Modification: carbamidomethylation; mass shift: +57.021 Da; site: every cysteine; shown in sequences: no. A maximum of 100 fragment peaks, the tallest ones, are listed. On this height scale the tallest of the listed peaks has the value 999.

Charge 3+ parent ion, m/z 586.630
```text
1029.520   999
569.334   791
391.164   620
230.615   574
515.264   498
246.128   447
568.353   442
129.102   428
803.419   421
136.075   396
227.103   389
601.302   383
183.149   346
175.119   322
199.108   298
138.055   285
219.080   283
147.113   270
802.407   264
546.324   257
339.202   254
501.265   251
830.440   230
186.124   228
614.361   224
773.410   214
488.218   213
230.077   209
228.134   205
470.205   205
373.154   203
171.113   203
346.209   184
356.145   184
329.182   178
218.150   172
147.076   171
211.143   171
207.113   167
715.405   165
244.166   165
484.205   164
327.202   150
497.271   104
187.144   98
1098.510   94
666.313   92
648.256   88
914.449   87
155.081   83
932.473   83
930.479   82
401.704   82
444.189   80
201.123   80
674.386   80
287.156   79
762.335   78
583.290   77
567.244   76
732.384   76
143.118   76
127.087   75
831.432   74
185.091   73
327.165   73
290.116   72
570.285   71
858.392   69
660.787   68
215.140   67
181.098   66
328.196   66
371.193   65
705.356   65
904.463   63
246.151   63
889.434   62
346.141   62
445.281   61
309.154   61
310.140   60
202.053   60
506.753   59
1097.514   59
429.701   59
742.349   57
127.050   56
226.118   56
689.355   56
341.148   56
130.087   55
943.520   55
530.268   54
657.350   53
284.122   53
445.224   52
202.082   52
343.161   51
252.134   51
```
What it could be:
1. AM[+15.9949]ATPIQPEEQTVQAK - 99%
Modified residues: oxidation on M2 | Calculated mass: 1756.8666 Da | Explained intensity: 41% | Stretches of unproven order: A1-M2
Fragment ions: 147.113: y(1), 218.150: y(2), 346.209: y(3), 445.281: y(4), 546.324: y(5), 674.386: y(6), 803.419: y(7), 932.473: y(8), 1029.520: y(9), 515.264: y(9)++, 219.080: b(2), 290.116: b(3), 391.164: b(4), 488.218: b(5), 601.302: b(6), 129.102: y(1)-H2O, 130.087: y(1)-NH3, 201.123: y(2)-NH3, 328.196: y(3)-H2O, 329.182: y(3)-NH3, 657.350: y(6)-NH3, 914.449: y(8)-H2O, 506.753: y(9)-NH3++, 570.285: y(10)-H2O++, 155.081: b(2)-CH4SO, 226.118: b(3)-CH4SO, 327.165: b(4)-CH4SO, 373.154: b(4)-H2O, 470.205: b(5)-H2O, 583.290: b(6)-H2O, 339.202: internal PIQ, 356.145: internal PEE, 484.205: internal QPEE
Probable second peptide in the scan: NDLDTPQTIR [z=2] - 175.119: y(1), 230.077: b(2), 343.161: b(3), 614.361: y(5), 715.405: y(6), 830.440: y(7), 943.520: y(8)

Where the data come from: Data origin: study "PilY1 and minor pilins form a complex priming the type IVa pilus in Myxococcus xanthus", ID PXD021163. Organism: Myxococcus xanthus DK 1622. The study asks how PilY1 and four minor pilins contribute to type IVa pilus extension in Myxococcus xanthus. Label-free proteomics was used on whole-cell extracts of cells grown on CTT agar and on pull-downs of tagged PilY1.3 or PilW3 against tagged GFP controls, to find interaction partners within the pilus machine. Sample conditions: strain: DK1622 derivative. Proteolysis: trypsin. Instrument: Q Exactive.